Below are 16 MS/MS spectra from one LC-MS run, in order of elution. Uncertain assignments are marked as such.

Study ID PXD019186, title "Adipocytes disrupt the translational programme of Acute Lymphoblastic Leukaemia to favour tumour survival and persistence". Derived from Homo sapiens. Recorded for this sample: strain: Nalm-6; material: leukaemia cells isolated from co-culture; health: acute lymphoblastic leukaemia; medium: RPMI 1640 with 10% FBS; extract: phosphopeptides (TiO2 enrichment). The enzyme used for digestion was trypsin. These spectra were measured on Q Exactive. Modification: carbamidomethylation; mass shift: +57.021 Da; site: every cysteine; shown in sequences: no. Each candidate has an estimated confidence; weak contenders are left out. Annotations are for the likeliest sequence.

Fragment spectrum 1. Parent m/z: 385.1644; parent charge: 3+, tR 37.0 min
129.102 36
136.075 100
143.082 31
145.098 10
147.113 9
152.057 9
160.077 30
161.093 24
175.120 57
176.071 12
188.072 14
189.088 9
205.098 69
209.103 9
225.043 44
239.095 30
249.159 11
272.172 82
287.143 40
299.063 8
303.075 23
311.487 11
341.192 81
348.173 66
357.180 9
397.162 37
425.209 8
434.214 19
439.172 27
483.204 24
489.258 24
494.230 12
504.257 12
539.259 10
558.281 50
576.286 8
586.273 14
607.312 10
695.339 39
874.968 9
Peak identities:
ion	m/z
y1 +R	175.12
y3 +WQ	489.26
y5++ +HS(+79.97)	397.16
y7++ +TA	483.20
b2 +ST	189.09
y4-H3PO4	558.28
y5-H3PO4	695.34
y5-H3PO4++	348.17
y7-H3PO4++	434.21
a2	161.09
Interpretation: STTAHS(+79.97)WQR
Reliability: secure, 99%
Not ruled out: nothing close
Share of listed intensity explained: 31%
Bonds covered: 4 of 8
Residues the ladder does not order: S1-T2, T3-A4, H5-S6, W7-Q8

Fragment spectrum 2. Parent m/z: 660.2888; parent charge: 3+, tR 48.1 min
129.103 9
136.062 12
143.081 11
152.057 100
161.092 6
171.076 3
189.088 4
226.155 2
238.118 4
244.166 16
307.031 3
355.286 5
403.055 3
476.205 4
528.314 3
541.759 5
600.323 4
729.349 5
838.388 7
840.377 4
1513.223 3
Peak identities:
ion	m/z
y2 +PK	244.17
y5 +PCV	600.32
y8++ +PSS(+79.97)	476.21
b2 +ST	189.09
y1-H2O	129.10
y2-H2O	226.16
b2-H2O	171.08
a2	161.09
Interpretation: STSGPRPGCQPSS(+79.97)PCVPK
Reliability: uncertain, 45%
Not ruled out: STSGPRPGCQPS(+79.97)SPCVPK - outside chance, 10%
Too few site-determining ions to place the modification firmly.

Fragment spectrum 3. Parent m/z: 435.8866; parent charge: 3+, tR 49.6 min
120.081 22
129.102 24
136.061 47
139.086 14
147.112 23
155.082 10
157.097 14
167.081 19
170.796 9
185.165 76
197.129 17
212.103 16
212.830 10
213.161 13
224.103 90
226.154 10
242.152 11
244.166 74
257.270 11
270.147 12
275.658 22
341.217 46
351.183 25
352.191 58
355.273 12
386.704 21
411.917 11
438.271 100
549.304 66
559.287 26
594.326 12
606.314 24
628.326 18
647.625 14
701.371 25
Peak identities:
ion	m/z
y1 +K	147.11
y2 +P	244.17
y4 +PP	438.27
b2 +LV	213.16
b4 +GA	341.22
y1-H2O	129.10
y2-H2O	226.15
y6-H3PO4	594.33
a2	185.17
Interpretation: LVGATATSS(+79.97)PPPK
Reliability: uncertain, 55%
Not ruled out: LVGATATS(+79.97)SPPPK - outside chance, 25%; LVGATAT(+79.97)SSPPPK - outside chance, 10%
Too few site-determining ions to place the modification firmly.

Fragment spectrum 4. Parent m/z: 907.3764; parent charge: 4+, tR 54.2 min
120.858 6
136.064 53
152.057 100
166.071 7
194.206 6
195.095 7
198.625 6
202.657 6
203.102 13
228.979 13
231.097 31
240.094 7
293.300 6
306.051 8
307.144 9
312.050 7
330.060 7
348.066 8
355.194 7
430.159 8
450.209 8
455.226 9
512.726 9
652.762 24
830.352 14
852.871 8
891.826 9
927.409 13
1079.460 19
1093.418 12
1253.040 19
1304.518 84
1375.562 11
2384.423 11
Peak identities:
ion	m/z
y2 +CK	307.14
y8	1093.42
y10 +PN	1304.52
y10++	652.76
y11 +A	1375.56
y18++	1079.46
y21++ +PSY	1253.04
b2 +TE	231.10
y3-NH3++	195.10
b8-H3PO4	830.35
b9-H3PO4	927.41
b10-H3PO4++	512.73
a2	203.10
internal PTQQ	455.23
Interpretation: TEESKADS(+79.97)PPPSYPTQQAEQAPNTCECHVCK
Reliability: favoured, 75%
Not ruled out: TEES(+79.97)KADSPPPSYPTQQAEQAPNTCECHVCK - outside chance, 10%
Too few site-determining ions to place the modification firmly.

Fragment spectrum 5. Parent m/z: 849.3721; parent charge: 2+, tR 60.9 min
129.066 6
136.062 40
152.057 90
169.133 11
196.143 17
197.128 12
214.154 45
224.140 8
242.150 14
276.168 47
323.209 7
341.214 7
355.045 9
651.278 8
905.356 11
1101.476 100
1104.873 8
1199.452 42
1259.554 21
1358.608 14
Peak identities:
ion	m/z
y2 +TR	276.17
y10	1199.45
b2 +QI	242.15
b3 +V	341.21
y8-H3PO4	905.36
y10-H3PO4	1101.48
y12-H3PO4	1259.55
y13-H3PO4	1358.61
b2-H2O	224.14
b3-H2O	323.21
a2	214.15
internal PV-CO	169.13
internal PV	197.13
Interpretation: QIVGTPVNSEDS(+79.97)DTR
Reliability: uncertain, 50%
Not ruled out: QIVGTPVNS(+79.97)EDSDTR - outside chance, 35%
Too few site-determining ions to place the modification firmly.

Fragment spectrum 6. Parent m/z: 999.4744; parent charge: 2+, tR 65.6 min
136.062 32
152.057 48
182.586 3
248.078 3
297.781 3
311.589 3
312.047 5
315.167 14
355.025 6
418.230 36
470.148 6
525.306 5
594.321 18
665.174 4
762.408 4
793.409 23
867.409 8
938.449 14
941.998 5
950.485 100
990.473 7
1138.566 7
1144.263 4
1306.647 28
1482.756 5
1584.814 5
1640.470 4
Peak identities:
ion	m/z
y4	418.23
y9	867.41
y10 +A	938.45
y12 +SI	1138.57
y14 +PA	1306.65
b3 +KDA	315.17
b5 +PI	525.31
y17-H3PO4++	793.41
b6-H3PO4	594.32
b8-H3PO4	762.41
b16-H3PO4	1482.76
prec-H3PO4++	950.49
prec-H2O++	990.47
Interpretation: KDAPIS(+79.97)PASIASSSSTPSSK
Reliability: probable, 90%
Not ruled out: nothing close
Share of listed intensity explained: 67%
Bonds covered: 7 of 19
Residues the ladder does not order: K1-A3, P4-I5, P7-A8, S9-I10, S12-T16, P17-K20

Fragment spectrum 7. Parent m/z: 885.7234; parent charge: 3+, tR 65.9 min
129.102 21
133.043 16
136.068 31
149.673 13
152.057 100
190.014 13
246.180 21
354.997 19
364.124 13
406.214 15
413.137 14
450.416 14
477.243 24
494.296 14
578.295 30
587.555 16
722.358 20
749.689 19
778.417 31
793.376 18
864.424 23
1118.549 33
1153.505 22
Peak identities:
ion	m/z
y2 +KV	246.18
y3 +C	406.21
y4 +A	477.24
y5 +T	578.30
y7 +SL	778.42
b7	722.36
b8 +A	793.38
b9 +A	864.42
b12 +SSD	1153.51
y11-H3PO4	1118.55
imm C(cam)	133.04
Interpretation: KGGSYTQAASSDSAQGS(+79.97)DVSLTACKV
Reliability: favoured, 65%
Not ruled out: KGGSYTQAASSDS(+79.97)AQGSDVSLTACKV - outside chance, 10%; KGGSYTQAASSDSAQGSDVS(+79.97)LTACKV - outside chance, 10%
Too few site-determining ions to place the modification firmly.

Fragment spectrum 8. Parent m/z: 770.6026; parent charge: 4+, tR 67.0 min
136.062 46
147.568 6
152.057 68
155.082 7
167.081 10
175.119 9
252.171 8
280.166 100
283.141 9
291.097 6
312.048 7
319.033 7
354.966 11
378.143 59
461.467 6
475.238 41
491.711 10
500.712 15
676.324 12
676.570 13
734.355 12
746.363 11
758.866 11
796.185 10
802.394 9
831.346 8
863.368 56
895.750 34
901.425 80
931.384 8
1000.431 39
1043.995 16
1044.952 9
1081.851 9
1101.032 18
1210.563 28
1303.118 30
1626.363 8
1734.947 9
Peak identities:
ion	m/z
y1 +R	175.12
y3 +YH	475.24
y7	863.37
y8 +H	1000.43
y8++	500.71
y19++	1044.00
y22++ +GYL	1210.56
y24++ +GQ	1303.12
y25+++ +P	901.43
y25++++	676.32
b3 +S(+79.97)PI	378.14
y8-H2O++	491.71
b2-H3PO4	167.08
b3-H3PO4	280.17
internal PG	155.08
internal PGQ	283.14
y25++++ 13C	676.57
Interpretation: S(+79.97)PIPGQGYLGTERPSSVSSVHSEGDYHR
Reliability: probable, 90%
Not ruled out: nothing close
Share of listed intensity explained: 62%
Bonds covered: 8 of 27
Residues the ladder does not order: S1-I3, G5-Q6, G7-L9, G10-V20, S22-D25, Y26-H27

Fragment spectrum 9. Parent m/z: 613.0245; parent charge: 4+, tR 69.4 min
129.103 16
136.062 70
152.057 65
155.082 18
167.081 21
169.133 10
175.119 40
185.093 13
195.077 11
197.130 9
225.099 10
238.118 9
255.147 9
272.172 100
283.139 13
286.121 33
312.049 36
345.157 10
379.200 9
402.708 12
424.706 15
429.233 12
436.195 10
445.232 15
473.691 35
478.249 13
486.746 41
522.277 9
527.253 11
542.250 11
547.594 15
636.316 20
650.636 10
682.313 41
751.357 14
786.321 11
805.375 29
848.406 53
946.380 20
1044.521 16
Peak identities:
ion	m/z
y1 +R	175.12
y2 +P	272.17
y8	946.38
y8++	473.69
b3 +MPG	286.12
b8	786.32
y2-NH3	255.15
y4-H3PO4	478.25
y6-H3PO4	636.32
y7-H3PO4	751.36
y8-H3PO4	848.41
y8-H3PO4++	424.71
y10-H3PO4	1044.52
internal PG	155.08
internal SP-H2O	167.08
internal PV-CO	169.13
internal SP	185.09
internal PV	197.13
internal HS	225.10
internal PAN	283.14
Interpretation: MPGMSPANPSLHSPVPDASHS(+79.97)PR
Reliability: probable, 85%
Not ruled out: MPGMSPANPSLHSPVPDAS(+79.97)HSPR - outside chance, 5%
Too few site-determining ions to place the modification firmly.
Share of listed intensity explained: 52%
Bonds covered: 5 of 22
Residues the ladder does not order: M1-G3, M4-N8, P9-V15, P16-S21

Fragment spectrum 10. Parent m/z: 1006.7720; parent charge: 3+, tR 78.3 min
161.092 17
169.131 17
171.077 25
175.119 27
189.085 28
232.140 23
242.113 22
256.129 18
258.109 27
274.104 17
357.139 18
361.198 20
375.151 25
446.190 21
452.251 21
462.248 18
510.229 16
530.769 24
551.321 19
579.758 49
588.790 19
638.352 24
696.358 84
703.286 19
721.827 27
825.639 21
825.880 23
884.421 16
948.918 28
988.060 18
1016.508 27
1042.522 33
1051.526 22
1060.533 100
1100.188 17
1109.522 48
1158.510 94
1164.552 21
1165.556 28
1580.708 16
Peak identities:
ion	m/z
y1 +R	175.12
y2 +W	361.20
y3 +T	462.25
y5 +PH	696.36
y9	1158.51
y9++	579.76
b2 +TS	189.09
b4 +AD	375.15
b5 +A	446.19
b7 +QE	703.29
y9-H3PO4	1060.53
y9-H3PO4++	530.77
y13-H3PO4	1580.71
y20-H3PO4++	1109.52
b2-H2O	171.08
b3-H2O	242.11
b4-H2O	357.14
a2	161.09
internal PAS	256.13
internal QE	258.11
internal SAD	274.10
internal PASPV	452.25
internal PASPVV	551.32
Interpretation: TSADAQEPASPVVSPQQS(+79.97)PPTS(+79.97)PHTWR
Reliability: uncertain, 50%
Not ruled out: TSADAQEPASPVVS(+79.97)PQQSPPTS(+79.97)PHTWR - outside chance, 20%; TSADAQEPAS(+79.97)PVVSPQQSPPTS(+79.97)PHTWR - outside chance, 10%; TSADAQEPASPVVSPQQS(+79.97)PPT(+79.97)SPHTWR - outside chance, 5%
Too few site-determining ions to place the modification firmly.

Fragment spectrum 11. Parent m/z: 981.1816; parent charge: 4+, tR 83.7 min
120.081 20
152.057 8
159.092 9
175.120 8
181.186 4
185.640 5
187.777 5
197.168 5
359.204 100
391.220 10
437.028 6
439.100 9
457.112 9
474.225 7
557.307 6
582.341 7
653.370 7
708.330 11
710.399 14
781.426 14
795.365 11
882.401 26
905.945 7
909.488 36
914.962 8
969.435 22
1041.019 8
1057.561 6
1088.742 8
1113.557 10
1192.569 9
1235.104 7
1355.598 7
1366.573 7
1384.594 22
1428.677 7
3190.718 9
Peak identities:
ion	m/z
y1 +R	175.12
y3 +PS	359.20
y4 +D	474.23
y6 +SF	708.33
y7 +S	795.37
y8 +S	882.40
y9 +S	969.44
b6	582.34
b7 +A	653.37
b8 +G	710.40
b9 +A	781.43
b9++	391.22
b10 +Q	909.49
b28++	1355.60
y28-H3PO4++	1384.59
b22-H3PO4++	1041.02
imm F	120.08
imm W	159.09
Interpretation: GRPASLAGAQFGGS(+79.97)GLEDRPSSGSWGSGDQSSSSFDPSR
Reliability: outside chance, 25%
Not ruled out: GRPASLAGAQFGGSGLEDRPS(+79.97)SGSWGSGDQSSSSFDPSR - outside chance, 25%; GRPASLAGAQFGGSGLEDRPSS(+79.97)GSWGSGDQSSSSFDPSR - outside chance, 20%; GRPASLAGAQFGGSGLEDRPSSGS(+79.97)WGSGDQSSSSFDPSR - outside chance, 10%
Too few site-determining ions to place the modification firmly.

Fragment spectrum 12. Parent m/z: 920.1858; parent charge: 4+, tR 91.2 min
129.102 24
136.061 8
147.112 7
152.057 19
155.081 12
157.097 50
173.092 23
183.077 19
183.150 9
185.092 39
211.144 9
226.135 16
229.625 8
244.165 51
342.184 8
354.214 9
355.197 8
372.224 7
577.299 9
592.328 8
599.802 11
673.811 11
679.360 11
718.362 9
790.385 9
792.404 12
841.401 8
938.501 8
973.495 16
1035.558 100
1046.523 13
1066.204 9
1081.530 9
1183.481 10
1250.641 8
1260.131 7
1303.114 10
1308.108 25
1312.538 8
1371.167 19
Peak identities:
ion	m/z
y1 +K	147.11
y2 +P	244.17
y3 +Q	372.22
y8	938.50
y9 +P	1035.56
y14++	841.40
y22++	1308.11
y1-H2O	129.10
y3-H2O	354.21
y3-NH3	355.20
y17-H3PO4++	973.50
y24-H3PO4++	1371.17
b2-H2O	183.08
b6-H2O	577.30
a2	173.09
internal PS-CO	157.10
internal PL-CO	183.15
internal PS	185.09
internal PL	211.14
internal PLM	342.18
internal PLMIH	592.33
internal PLMIHS	679.36
Interpretation: EAPSPLMIHSPQMSQFQSLTHQS(+79.97)PPQQNVQPK
Reliability: uncertain, 45%
Not ruled out: EAPSPLMIHSPQMSQFQSLT(+79.97)HQSPPQQNVQPK - outside chance, 20%; EAPSPLMIHSPQMSQFQS(+79.97)LTHQSPPQQNVQPK - outside chance, 15%
Too few site-determining ions to place the modification firmly.

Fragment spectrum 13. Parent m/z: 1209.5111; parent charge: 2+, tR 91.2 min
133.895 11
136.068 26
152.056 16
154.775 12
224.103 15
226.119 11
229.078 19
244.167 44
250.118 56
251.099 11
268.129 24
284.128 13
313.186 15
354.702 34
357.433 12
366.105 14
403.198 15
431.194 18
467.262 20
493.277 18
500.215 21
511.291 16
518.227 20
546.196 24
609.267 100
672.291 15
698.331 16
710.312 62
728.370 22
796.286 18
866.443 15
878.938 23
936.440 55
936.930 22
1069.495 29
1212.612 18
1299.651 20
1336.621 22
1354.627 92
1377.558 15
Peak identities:
ion	m/z
y2 +PK	244.17
y5 +PTS(+79.97)	609.27
y6 +T	710.31
y9 +PVY	1069.50
y12 +PTS	1354.63
b2 +YS	251.10
y3-H3PO4	313.19
y5-H3PO4	511.29
y12-H2O	1336.62
y17-H3PO4++	936.44
b4-H2O	431.19
b5-H3PO4	518.23
b7-H2O	796.29
internal PTS(+79.97)	366.11
Interpretation: YSPTS(+79.97)PTYSPTSPVYTPTS(+79.97)PK
Reliability: outside chance, 35%
Not ruled out: YSPTSPTYS(+79.97)PTSPVYTPTS(+79.97)PK - outside chance, 30%; YSPT(+79.97)SPTYSPTSPVYTPTS(+79.97)PK - outside chance, 10%
Too few site-determining ions to place the modification firmly.

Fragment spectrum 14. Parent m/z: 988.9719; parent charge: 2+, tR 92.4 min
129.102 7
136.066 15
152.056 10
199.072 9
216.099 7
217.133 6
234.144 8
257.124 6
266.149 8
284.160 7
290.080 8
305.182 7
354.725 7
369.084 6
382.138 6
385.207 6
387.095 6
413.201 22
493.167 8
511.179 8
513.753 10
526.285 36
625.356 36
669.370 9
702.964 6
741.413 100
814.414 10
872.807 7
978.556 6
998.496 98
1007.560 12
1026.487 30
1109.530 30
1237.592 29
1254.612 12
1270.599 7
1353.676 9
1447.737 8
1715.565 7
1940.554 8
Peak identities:
ion	m/z
y2 +SK	234.14
y3 +A	305.18
y7	741.41
y9 +PC	998.50
y11 +QQ	1254.61
y12 +V	1353.68
b3 +S(+79.97)LT	382.14
b4 +E	511.18
y1-H2O	129.10
y10-NH3	1109.53
y11-NH3	1237.59
b3-H3PO4	284.16
b4-H3PO4	413.20
b4-H2O	493.17
b5-H3PO4	526.29
b6-H3PO4	625.36
internal QQ	257.12
Interpretation: S(+79.97)LTELVQQPCPPIEASK
Reliability: probable, 90%
Not ruled out: SLT(+79.97)ELVQQPCPPIEASK - outside chance, 10%
Too few site-determining ions to place the modification firmly.
Share of listed intensity explained: 67%
Bonds covered: 8 of 16
Residues the ladder does not order: S1-T3, P9-C10, P11-E14, S16-K17

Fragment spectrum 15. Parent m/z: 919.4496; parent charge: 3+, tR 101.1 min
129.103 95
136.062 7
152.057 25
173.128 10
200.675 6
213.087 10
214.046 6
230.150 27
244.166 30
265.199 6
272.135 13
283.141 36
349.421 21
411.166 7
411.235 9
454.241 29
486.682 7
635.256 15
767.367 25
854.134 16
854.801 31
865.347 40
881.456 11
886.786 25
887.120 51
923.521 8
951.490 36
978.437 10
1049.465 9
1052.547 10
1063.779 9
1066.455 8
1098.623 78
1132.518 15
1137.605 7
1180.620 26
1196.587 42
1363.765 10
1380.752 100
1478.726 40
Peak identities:
ion	m/z
y2 +PK	244.17
y3 +S(+79.97)	411.17
y10	1196.59
y13 +PGQ	1478.73
y19++	1052.55
b2 +RD	272.14
b7	865.35
b8 +I	978.44
b9 +A	1049.47
y1-H2O	129.10
y10-H3PO4	1098.62
y13-H3PO4	1380.75
y16-NH3++	881.46
b4-H3PO4	454.24
b5-H2O	635.26
b7-H3PO4	767.37
b9-H3PO4	951.49
b10-H2O	1132.52
b11-H3PO4	1180.62
prec-H3PO4+++	886.79
internal PD	213.09
internal TK	230.15
internal PGQ	283.14
internal KPGQ	411.24
prec-H3PO4+++ 13C	887.12
Interpretation: RDS(+79.97)ITPDIATKPGQPLFLDSIS(+79.97)PK
Reliability: favoured, 70%
Not ruled out: RDS(+79.97)ITPDIATKPGQPLFLDS(+79.97)ISPK - outside chance, 10%; RDSIT(+79.97)PDIATKPGQPLFLDSIS(+79.97)PK - outside chance, 5%
Too few site-determining ions to place the modification firmly.

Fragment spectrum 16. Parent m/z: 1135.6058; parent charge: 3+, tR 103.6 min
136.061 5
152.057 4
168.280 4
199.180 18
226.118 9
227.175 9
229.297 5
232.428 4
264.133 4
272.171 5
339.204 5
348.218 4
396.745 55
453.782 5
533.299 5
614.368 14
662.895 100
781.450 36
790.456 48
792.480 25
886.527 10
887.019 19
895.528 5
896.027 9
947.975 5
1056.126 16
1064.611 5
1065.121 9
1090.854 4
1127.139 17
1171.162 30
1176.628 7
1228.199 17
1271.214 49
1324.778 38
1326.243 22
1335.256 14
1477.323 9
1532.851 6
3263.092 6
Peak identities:
ion	m/z
y2 +PR	272.17
y6++	348.22
y7 +P	792.48
y7++	396.75
y11++	614.37
y12 +P	1324.78
y12++	662.90
y15++ +PAS	790.46
y17++ +PI	895.53
y20++ +PLQ	1064.61
y22++ +GS(+79.97)	1176.63
b2 +IL	227.18
y15-H2O++	781.45
y17-H2O++	886.53
y17-NH3++	887.02
y23-H3PO4++	1171.16
y25-H3PO4++	1271.21
y26-H3PO4++	1335.26
a2	199.18
internal PQ	226.12
internal PLQ	339.20
y17++ 13C	896.03
y20++ 13C	1065.12
Interpretation: ILEGPQQSLSGS(+79.97)PLQPIPASPPPQIPPGLRPR
Reliability: probable, 85%
Not ruled out: nothing close
Share of listed intensity explained: 79%
Bonds covered: 10 of 31
Residues the ladder does not order: E3-S10, G11-S12, P13-Q15, P16-I17, P18-S20, P22-I25, P27-R30, P31-R32